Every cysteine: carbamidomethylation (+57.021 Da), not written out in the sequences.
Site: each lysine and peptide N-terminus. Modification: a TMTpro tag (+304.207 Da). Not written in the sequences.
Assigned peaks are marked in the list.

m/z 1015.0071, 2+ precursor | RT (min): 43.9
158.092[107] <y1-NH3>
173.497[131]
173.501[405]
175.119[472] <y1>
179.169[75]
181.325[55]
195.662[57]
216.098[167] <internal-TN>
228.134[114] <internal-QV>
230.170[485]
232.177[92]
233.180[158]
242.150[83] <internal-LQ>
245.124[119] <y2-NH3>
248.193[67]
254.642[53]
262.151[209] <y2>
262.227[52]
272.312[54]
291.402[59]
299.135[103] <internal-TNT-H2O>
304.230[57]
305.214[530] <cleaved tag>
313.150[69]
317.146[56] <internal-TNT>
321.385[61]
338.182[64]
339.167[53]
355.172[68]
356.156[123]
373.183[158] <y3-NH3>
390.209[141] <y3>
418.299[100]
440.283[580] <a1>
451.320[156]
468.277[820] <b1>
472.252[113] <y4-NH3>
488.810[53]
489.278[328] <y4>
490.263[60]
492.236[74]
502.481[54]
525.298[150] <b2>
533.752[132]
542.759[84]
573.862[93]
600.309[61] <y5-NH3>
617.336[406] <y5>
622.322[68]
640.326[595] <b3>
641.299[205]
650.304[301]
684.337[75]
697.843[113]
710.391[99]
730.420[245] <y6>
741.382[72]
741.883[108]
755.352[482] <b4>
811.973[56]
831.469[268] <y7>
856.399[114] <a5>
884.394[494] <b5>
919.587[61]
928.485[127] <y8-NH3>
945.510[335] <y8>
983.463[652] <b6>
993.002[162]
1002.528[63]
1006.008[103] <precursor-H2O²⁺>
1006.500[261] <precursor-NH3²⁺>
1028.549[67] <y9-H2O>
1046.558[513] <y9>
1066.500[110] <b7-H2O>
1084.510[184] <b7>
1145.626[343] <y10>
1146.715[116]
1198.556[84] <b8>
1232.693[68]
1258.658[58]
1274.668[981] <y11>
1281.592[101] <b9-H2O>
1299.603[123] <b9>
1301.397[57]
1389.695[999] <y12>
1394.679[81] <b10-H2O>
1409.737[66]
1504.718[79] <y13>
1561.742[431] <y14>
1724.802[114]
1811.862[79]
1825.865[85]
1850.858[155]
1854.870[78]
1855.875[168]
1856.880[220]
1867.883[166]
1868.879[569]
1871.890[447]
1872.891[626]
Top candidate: YGDDEVTNTLQVQSR, 99%
Mods: only the fixed ones
Calculated mass: 2028.0085 Da
Precursor mass error: -4.3 ppm
Intensity explained: 62%
Backbone bonds with an ion: 14 of 14
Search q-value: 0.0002
Stretches of unproven order: none

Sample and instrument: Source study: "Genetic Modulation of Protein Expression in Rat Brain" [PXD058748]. The sample derives from Rattus norvegicus. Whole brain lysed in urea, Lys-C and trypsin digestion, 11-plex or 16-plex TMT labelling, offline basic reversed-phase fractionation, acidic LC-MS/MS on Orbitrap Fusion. Sample conditions: material: whole brain. Enzyme used for proteolysis: trypsin. Fragmentation was carried out by HCD, with Orbitrap Fusion as the instrument.